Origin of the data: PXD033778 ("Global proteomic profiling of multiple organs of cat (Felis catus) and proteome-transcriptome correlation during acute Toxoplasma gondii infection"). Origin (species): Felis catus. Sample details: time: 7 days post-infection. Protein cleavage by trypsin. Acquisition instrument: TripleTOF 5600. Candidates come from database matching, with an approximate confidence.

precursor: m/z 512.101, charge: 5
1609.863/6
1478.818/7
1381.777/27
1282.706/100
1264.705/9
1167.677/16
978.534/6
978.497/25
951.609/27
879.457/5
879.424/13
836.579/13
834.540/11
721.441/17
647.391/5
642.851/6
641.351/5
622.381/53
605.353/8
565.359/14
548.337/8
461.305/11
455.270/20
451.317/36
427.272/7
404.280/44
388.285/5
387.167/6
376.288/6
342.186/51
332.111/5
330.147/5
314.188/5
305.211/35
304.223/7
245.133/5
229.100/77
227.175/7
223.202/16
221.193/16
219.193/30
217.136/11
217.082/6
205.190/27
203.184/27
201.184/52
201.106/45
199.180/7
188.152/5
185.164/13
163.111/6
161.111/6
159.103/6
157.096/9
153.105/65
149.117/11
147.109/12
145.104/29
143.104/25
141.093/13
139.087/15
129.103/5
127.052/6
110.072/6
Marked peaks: y1 = 451.317 | y2 = 565.359 | y3 = 622.381 | y4 = 721.441 | y5 = 834.540 | b1 = 404.280 | b2 = 836.579 | b3 = 951.609 | b5 = 1167.677 | b6 = 1282.706 | b7 = 1381.777 | b8 = 1478.818 | b9 = 1609.863 | y2-NH3 = 548.337 | y3-NH3 = 605.353 | b6-H2O = 1264.705 | a1 = 376.288 | internal-PMI = 342.186 | internal-PMIL = 455.270 | tag ion = 305.211
ID: [iTRAQ8plex]-VK[iTRAQ8plex]DTDDVPMILVGNK[iTRAQ8plex]
ID confidence: 99%
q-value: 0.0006 | Precursor neutral mass: 2555.469 Da